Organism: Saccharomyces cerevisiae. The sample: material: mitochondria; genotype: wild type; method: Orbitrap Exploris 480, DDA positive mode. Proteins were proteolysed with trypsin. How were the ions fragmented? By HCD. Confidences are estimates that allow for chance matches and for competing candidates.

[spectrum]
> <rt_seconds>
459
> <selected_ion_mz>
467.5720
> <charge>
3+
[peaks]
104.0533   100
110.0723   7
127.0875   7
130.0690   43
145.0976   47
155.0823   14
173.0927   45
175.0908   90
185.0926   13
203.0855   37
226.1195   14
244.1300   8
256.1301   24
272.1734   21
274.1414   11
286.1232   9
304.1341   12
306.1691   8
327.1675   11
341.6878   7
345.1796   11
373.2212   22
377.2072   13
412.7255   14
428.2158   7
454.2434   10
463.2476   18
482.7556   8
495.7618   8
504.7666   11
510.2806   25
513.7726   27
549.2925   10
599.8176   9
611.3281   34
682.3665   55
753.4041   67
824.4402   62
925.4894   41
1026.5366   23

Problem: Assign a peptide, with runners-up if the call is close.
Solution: MATATTAAATHTPR
Confidence: 99%

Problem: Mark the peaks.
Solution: 104.0533: immonium M, 110.0723: immonium H, 145.0976: internal AT-CO, 155.0823: internal AT-H2O, 173.0927: internal AT, 175.0908: a_2, 203.0855: b_2, 226.1195: internal ATA-H2O, 244.1300: internal ATA, 256.1301: internal TAT-H2O, 272.1734: y_2, 274.1414: internal TAT, 286.1232: b_3-H2O, 304.1341: b_3, 306.1691: y_5++, 341.6878: y_6++, 345.1796: internal ATAT, 373.2212: y_3, 377.2072: y_7++, 412.7255: y_8++, 454.2434: y_9-H2O++, 463.2476: y_9++, 504.7666: y_10-H2O++, 510.2806: y_4, 513.7726: y_10++, 549.2925: y_11++, 599.8176: y_12++, 611.3281: y_5, 682.3665: y_6, 753.4041: y_7, 824.4402: y_8, 925.4894: y_9, 1026.5366: y_10